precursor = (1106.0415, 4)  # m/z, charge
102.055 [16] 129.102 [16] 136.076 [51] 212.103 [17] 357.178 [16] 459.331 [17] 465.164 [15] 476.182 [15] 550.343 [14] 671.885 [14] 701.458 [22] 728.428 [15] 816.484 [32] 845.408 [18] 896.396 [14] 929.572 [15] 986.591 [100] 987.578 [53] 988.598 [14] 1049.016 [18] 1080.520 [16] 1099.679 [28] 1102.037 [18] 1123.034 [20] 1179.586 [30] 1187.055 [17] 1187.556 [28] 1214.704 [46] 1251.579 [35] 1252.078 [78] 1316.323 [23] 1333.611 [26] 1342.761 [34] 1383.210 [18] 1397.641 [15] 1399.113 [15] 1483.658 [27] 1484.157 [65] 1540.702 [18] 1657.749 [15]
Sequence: ASAMDPSHVALVSMEMPKDVFEEYEGDIQDIGIDLEALKK
Posterior probability: 0.90
Other possibilities: nothing close
Mods: none; Error: +4.6 ppm; Matched intensity: 76%; Backbone bonds with an ion: 16 of 39; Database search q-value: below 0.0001
Peak labels: imm. E at 102.055; y1-H2O at 129.102; imm. Y at 136.076; b3-H2O at 212.103; int(DIQ) at 357.178; y4 at 459.331; int(YEGD) at 465.164; b5 at 476.182; y10²⁺ at 550.343; y12²⁺ at 671.885; y6 at 701.458; y13²⁺ at 728.428; y7 at 816.484; b9 at 896.396; y8 at 929.572; y9 at 986.591; b11 at 1080.520; y10 at 1099.679; b12 at 1179.586; b22²⁺ at 1187.055; b22²⁺ iso1 at 1187.556; y11 at 1214.704; b23²⁺ at 1251.579; b23²⁺ iso1 at 1252.078; y12 at 1342.761; b27²⁺ at 1483.658; b27²⁺ iso1 at 1484.157; b16 at 1657.749

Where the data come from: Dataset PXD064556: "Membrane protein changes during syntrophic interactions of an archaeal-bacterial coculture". The study covers Nitratidesulfovibrio vulgaris str. Hildenborough and Methanococcus maripaludis S2. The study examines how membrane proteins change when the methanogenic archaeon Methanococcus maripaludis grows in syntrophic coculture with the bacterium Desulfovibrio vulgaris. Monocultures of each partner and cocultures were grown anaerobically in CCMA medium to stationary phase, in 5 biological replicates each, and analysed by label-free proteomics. Conditions of this sample: treatment: monoculture; material: whole cells; medium: CCMA medium, anaerobic, 37 °C; time: stationary phase. Digestion enzyme: trypsin. The mass spectrometer used was Orbitrap Exploris 480, with HCD as the fragmentation method.